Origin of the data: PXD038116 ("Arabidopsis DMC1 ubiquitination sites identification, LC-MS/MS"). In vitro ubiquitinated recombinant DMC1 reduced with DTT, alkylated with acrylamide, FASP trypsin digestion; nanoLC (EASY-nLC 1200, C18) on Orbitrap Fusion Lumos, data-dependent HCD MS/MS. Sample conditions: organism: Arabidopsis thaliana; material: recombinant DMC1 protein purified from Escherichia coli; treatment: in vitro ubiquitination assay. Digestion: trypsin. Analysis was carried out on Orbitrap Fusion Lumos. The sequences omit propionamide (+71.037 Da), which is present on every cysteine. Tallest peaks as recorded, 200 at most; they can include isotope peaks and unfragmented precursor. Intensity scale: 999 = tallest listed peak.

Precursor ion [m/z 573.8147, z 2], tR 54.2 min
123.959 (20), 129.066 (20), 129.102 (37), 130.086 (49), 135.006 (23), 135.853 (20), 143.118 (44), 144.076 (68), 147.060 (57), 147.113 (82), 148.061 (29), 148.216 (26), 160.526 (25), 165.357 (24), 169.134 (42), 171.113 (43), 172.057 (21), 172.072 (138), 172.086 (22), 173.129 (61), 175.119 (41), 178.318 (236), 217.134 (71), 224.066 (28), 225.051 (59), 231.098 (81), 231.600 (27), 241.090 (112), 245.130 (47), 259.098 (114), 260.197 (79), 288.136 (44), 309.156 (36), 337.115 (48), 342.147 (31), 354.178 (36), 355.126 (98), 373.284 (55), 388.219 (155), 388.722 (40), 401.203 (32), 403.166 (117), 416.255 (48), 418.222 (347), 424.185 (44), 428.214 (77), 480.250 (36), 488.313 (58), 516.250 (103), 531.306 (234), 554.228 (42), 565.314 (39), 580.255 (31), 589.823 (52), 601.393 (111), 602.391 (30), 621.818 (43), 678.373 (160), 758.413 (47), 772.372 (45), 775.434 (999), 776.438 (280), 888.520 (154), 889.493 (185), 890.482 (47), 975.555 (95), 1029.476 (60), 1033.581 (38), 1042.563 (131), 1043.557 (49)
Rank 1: NGSICLDILK
How sure: high
PTMs: only the fixed ones
Precursor error: +3.0 ppm
Matched intensity: 47%
Backbone bonds with an ion: 8 of 9
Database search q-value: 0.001
Neutral mass: 1145.615 Da
Peptide ends: one end was not made by the enzyme
Stretches of unproven order: N1-G2
Peak labels: {"147.113": "y1", "260.197": "y2", "373.284": "y3", "488.313": "y4", "601.393": "y5", "775.434": "y6", "388.219": "y6++", "888.520": "y7", "975.555": "y8", "172.072": "b2", "129.102": "y1-H2O", "130.086": "y1-NH3", "758.413": "y6-NH3", "241.090": "b3-H2O", "354.178": "b4-H2O", "144.076": "a2", "403.166": "int CLD", "516.250": "int ICLD", "388.722": "y6++ isotope", "602.391": "y5 isotope", "776.438": "y6 isotope"}